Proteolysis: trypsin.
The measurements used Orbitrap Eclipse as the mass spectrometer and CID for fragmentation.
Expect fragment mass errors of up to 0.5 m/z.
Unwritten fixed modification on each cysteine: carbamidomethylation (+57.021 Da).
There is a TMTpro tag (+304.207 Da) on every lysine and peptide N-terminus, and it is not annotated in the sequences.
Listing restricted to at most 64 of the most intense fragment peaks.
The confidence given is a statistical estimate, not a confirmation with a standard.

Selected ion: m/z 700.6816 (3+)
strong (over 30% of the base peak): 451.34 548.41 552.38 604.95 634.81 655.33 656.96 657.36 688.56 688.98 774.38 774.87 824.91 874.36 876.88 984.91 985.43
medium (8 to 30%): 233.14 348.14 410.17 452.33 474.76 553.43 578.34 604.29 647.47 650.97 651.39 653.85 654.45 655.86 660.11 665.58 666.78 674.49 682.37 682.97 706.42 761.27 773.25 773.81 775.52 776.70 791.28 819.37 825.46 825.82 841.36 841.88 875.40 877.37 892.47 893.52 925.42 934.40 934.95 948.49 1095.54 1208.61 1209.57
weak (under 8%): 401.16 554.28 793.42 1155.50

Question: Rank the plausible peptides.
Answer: TDQGIEFLTQDEADTL
Match confidence: very high, 99%
Other candidates: n/a

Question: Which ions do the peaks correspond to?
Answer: 233.14 y2, 348.14 y3, 401.16 y4-H2O, 548.41 y5, 604.95 b8^2, 655.33 b9^2, 706.42 b4, 791.28 y7, 819.37 b5, 841.36 b12^2, 876.88 b13^2, 892.47 y8, 893.52 y8 iso1, 934.40 b14^2, 948.49 b6, 984.91 b15^2, 1095.54 b7, 1208.61 b8, 1209.57 b8 iso1